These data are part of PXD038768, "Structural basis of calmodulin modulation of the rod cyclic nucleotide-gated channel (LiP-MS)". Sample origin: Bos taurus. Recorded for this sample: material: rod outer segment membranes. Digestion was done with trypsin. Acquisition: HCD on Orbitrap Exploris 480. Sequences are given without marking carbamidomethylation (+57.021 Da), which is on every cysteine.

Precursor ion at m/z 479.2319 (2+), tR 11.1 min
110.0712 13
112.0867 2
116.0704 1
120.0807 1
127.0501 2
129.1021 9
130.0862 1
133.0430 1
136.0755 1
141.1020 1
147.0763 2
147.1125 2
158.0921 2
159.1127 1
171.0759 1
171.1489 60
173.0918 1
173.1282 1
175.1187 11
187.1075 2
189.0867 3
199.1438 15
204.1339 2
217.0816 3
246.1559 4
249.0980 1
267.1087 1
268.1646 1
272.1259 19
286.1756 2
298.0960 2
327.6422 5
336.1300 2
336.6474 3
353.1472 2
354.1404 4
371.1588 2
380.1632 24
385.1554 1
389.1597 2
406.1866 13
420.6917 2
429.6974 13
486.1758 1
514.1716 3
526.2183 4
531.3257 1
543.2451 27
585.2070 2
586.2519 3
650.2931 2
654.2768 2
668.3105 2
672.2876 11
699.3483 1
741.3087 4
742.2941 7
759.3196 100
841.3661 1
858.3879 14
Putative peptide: VVSEHCAR
P(correct): 99%
Formula: C38H64N14O13S
Calculated mass: 956.4498 Da
Mass error: -0.6 ppm
Share of listed intensity explained: 90%
Species: Bos taurus
Peptide ends: one end was not made by the enzyme
Residues whose order the peaks leave open: none
Annotated peaks: 110.0712 (Imm-H); 112.0867 (Imm-R-NH3); 133.0430 (Imm-C(cam)); 158.0921 (y1-NH3); 159.1127 (internal VS-CO); 171.1489 (a2); 175.1187 (y1); 187.1075 (internal VS); 189.0867 (internal SE-CO); 199.1438 (b2); 217.0816 (internal SE); 246.1559 (y2); 249.0980 (internal EH-H2O); 267.1087 (internal EH); 268.1646 (b3-H2O); 272.1259 (y4(2+)); 286.1756 (b3); 298.0960 (internal HC); 327.6422 (y5-H2O(2+)); 336.1300 (internal SEH-H2O); 336.6474 (y5(2+)); 354.1404 (internal SEH); 371.1588 (y6-H2O(2+)); 380.1632 (y6(2+)); 389.1597 (y3-NH3); 406.1866 (y3); 420.6917 (y7-H2O(2+)); 429.6974 (y7(2+)); 514.1716 (internal SEHC); 526.2183 (y4-NH3); 543.2451 (y4); 654.2768 (y5-H2O); 672.2876 (y5); 741.3087 (y6-H2O); 742.2941 (y6-NH3); 759.3196 (y6); 841.3661 (y7-NH3); 858.3879 (y7)